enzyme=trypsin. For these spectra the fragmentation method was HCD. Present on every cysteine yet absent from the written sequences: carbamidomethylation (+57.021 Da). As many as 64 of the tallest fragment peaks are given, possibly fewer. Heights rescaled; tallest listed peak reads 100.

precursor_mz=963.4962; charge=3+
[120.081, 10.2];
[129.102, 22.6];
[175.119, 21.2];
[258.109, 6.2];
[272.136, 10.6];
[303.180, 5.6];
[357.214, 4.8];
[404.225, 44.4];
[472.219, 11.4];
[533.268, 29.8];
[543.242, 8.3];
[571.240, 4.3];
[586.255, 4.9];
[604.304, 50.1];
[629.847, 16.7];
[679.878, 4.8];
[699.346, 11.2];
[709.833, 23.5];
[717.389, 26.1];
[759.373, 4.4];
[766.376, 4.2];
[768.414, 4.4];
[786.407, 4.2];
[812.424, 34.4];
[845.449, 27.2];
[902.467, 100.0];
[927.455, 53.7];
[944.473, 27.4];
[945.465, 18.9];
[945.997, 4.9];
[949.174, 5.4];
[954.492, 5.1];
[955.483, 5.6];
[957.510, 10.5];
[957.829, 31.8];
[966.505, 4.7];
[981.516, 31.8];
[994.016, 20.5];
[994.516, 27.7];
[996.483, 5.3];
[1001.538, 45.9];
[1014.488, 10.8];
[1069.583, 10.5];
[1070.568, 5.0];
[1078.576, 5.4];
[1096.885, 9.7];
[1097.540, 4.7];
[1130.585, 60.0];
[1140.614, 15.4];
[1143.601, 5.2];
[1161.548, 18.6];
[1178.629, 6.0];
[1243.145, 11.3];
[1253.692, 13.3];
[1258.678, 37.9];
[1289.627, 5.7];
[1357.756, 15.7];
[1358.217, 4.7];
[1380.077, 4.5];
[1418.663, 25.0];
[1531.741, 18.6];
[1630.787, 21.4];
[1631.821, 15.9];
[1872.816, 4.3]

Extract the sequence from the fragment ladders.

Neutral mass 2887.467 Da (precursor m/z 963.4962, 3+).

y series, reading in from the C-terminus, initial value water plus a proton (19.018):
y1 175.119: +156.101 = R
y2 303.180: +128.061 = Q
y3 404.225: +101.045 = T
y4 533.268: +129.043 = E
y5 604.304: +71.036 = A
y6 717.389: +113.085 = L/I
y7 845.449: +128.060 = Q
y8 902.467: +57.018 = G
y9 1001.538: +99.071 = V
y10 1130.585: +129.047 = E
y11 1258.678: +128.093 = K
y12 1357.756: +99.078 = V
The gap from the last y ion to the whole peptide (MH+) is 1530.72, which corresponds to a stretch that the mass alone does not identify

b ions: N-terminus first, starting mass one proton (1.007):
b2 272.136: +271.129 = maybe D + R; order not shown
b4 472.219: +200.083 = maybe A + E; order not shown
b5 586.255: +114.036 = N
b6 699.346: +113.091 = L/I
b7 812.424: +113.078 = L/I
b8 927.455: +115.031 = D
b9 1014.488: +87.033 = S
b10 1161.548: +147.060 = F
b12 1418.663: +257.115 = maybe A + W, or E + Q; order not shown
b13 1531.741: +113.078 = L/I

Reading, N- to C-terminus: <gap 271.129><gap 200.083>NLLDSF<gap 257.115>LVKEVGQLAETQR (unresolved stretches are given as masses). L is written for L/I.

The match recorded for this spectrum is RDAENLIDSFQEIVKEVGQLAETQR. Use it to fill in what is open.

RD accounts for the 271.129 gap (calc. 271.128).
AE accounts for the 200.083 gap (calc. 200.080).
QE accounts for the 257.115 gap (calc. 257.101).
Calculated mass 2887.468 Da; observed 2887.467 Da.

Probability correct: 99%
Matched peaks:
| m/z | ion |
|---|---|
| 120.08 | Imm-F |
| 175.12 | y1 |
| 258.11 | int QE |
| 272.14 | b2 |
| 303.18 | y2 |
| 357.21 | int VKE |
| 404.23 | y3 |
| 472.22 | b4 |
| 533.27 | y4 |
| 586.26 | b5 |
| 604.30 | y5 |
| 629.85 | y11++ |
| 699.35 | b6 |
| 709.83 | b12++ |
| 717.39 | y6 |
| 766.38 | b13++ |
| 812.42 | b7 |
| 845.45 | y7 |
| 902.47 | y8 |
| 927.46 | b8 |
| 944.47 | b16++ |
| 957.51 | prec-H2O+++ |
| 957.83 | prec-NH3+++ |
| 981.52 | y17++ |
| 994.02 | b17++ |
| 994.52 | b17++ 13C |
| 996.48 | b9-H2O |
| 1001.54 | y9 |
| 1014.49 | b9 |
| 1130.59 | y10 |
| 1143.60 | y20-NH3++ |
| 1161.55 | b10 |
| 1178.63 | b21++ |
| 1243.15 | b22++ |
| 1258.68 | y11 |
| 1289.63 | b11 |
| 1357.76 | y12 |
| 1418.66 | b12 |
| 1531.74 | b13 |
| 1630.79 | b14 |